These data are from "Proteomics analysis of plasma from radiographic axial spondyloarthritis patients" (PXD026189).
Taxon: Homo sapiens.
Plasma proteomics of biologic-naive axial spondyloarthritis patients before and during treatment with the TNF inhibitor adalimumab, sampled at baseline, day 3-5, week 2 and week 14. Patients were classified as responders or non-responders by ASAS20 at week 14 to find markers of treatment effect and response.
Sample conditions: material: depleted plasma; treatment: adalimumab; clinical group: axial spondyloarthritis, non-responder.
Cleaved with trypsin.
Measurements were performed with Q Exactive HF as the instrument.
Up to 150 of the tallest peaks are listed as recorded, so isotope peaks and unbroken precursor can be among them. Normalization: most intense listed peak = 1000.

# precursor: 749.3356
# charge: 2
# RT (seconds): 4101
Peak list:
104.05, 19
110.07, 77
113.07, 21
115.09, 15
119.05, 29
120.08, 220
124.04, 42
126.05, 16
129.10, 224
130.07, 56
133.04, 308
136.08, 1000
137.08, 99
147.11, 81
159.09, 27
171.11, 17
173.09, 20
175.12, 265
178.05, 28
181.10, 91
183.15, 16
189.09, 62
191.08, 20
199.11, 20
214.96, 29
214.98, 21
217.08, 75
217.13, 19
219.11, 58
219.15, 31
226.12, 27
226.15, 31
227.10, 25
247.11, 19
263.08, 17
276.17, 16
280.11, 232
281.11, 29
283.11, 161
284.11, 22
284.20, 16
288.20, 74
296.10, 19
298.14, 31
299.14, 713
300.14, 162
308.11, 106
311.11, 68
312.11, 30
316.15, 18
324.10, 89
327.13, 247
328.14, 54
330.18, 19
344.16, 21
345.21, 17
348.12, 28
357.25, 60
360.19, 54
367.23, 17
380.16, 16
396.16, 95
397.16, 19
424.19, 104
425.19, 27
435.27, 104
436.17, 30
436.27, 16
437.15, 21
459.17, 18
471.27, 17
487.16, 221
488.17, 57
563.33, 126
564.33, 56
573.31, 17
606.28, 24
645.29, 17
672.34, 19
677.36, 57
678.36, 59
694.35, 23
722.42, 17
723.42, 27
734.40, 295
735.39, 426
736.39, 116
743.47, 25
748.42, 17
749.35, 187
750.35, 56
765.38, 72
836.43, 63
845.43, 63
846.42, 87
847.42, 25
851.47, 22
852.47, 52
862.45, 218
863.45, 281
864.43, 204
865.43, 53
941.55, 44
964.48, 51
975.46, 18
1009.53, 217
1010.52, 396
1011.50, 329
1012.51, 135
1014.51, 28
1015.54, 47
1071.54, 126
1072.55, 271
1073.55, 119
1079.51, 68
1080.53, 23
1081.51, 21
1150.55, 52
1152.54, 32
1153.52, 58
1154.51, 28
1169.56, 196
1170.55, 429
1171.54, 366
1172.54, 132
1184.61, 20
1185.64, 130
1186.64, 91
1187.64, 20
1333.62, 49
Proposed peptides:
1. AEM(ox)ADQASAW(diox)LTR (prob. 35%)
Observed mass: 1496.657 Da
Matched peaks: 104.05 imm M | 159.09 imm W | 173.09 a2 | 175.12 y1 | 276.17 y2 | 348.12 b3 | 678.36 y5 | 765.38 y6 | 836.43 y7 | 964.48 y8 | 1079.51 y9 | 1150.55 y10